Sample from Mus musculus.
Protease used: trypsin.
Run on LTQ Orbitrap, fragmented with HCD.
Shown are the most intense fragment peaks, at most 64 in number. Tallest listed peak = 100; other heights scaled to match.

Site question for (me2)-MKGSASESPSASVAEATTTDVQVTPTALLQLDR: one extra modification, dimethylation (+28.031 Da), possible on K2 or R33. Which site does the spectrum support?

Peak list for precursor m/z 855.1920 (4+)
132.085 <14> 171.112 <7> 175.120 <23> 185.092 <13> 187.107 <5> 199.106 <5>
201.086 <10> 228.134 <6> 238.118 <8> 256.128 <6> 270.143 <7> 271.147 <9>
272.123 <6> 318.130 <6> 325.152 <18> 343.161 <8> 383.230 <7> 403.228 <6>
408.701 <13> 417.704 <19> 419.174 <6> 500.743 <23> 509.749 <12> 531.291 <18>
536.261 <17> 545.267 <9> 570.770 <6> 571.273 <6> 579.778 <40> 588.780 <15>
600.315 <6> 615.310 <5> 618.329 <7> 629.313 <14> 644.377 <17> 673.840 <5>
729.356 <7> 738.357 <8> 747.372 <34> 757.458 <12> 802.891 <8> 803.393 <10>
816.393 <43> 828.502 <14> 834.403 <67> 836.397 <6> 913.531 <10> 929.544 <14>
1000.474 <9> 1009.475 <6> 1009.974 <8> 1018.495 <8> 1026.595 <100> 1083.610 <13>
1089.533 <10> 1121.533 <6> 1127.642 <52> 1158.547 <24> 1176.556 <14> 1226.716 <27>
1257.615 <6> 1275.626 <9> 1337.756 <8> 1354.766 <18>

When tested against b(8) at 834.403, y(9) at 1026.595 and y(10) at 1127.642, the placement at K2 holds and the placement at R33 does not. Localized to K2: (me2)-MK(me2)GSASESPSASVAEATTTDVQVTPTALLQLDR.

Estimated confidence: high
Fragment ions: a(1) at 132.085, internal VA at 171.112, y(1) at 175.120, internal SP at 185.092, internal SV at 187.107, internal TP at 199.106, internal AE at 201.086, internal VQ at 228.134, internal PSA-H2O at 238.118, internal PSA at 256.128, internal PTA at 270.143, internal SPS at 272.123, internal TTD at 318.130, internal DVQ at 343.161, internal PTAL at 383.230, y(3) at 403.228, b(8)-H2O++ at 408.701, b(8)++ at 417.704, b(10)-H2O++ at 500.743, b(10)++ at 509.749, b(5) at 531.291, b(11)-H2O++ at 536.261, b(11)++ at 545.267, b(12)-H2O++ at 579.778, b(12)++ at 588.780, b(6)-H2O at 600.315, b(6) at 618.329, b(13)-H2O++ at 629.313, y(5) at 644.377, b(14)++ at 673.840, b(7)-H2O at 729.356, b(15)++ at 738.357, b(7) at 747.372, y(6) at 757.458, b(8)-H2O at 816.393, y(7) at 828.502, b(8) at 834.403, y(8) at 929.544, b(10)-H2O at 1000.474, b(10) at 1018.495, y(9) at 1026.595, b(11) at 1089.533, y(10) at 1127.642, b(12)-H2O at 1158.547, b(12) at 1176.556, y(11) at 1226.716, b(13)-H2O at 1257.615, b(13) at 1275.626, y(12)-NH3 at 1337.756, y(12) at 1354.766